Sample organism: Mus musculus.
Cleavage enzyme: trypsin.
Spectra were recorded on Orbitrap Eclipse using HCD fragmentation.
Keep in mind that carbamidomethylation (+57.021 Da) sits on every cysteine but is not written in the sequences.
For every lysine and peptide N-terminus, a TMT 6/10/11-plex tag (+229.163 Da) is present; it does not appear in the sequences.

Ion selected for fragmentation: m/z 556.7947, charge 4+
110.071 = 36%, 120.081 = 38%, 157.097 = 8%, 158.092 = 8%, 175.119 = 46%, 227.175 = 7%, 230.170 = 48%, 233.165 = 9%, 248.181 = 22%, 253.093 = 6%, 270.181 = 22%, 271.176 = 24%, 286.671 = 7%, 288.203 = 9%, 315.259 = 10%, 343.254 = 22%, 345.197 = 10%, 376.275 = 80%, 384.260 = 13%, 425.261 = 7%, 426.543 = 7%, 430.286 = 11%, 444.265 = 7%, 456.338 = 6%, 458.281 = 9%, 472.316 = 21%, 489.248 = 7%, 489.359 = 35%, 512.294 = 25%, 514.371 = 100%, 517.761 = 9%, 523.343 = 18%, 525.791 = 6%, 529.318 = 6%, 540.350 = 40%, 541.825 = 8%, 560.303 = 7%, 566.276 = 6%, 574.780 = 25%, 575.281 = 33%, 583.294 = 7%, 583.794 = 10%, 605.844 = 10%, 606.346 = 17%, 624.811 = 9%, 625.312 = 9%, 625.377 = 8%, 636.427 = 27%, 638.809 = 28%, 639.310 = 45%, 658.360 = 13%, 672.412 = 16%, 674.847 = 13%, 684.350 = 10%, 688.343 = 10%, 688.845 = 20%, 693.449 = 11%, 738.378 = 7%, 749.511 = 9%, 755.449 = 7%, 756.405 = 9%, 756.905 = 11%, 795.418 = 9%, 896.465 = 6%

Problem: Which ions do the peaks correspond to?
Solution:
230.170  cleaved tag
175.119  y1
110.071  H immonium
512.294  y4
271.176  y2-NH3
343.254  b1
672.412  b4
430.286  b2
315.259  a1
288.203  y2
158.092  y1-NH3
625.377  y5
425.261  y3
755.449  b5-CH4SO

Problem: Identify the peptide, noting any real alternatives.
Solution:
  ISIEM(ox)HGTLEDQLSHLR, 99%

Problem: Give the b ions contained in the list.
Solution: b1, b2 and b4.

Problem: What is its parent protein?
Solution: Alpha-actinin-1 (Actn1, Q7TPR4), residues 656 to 672.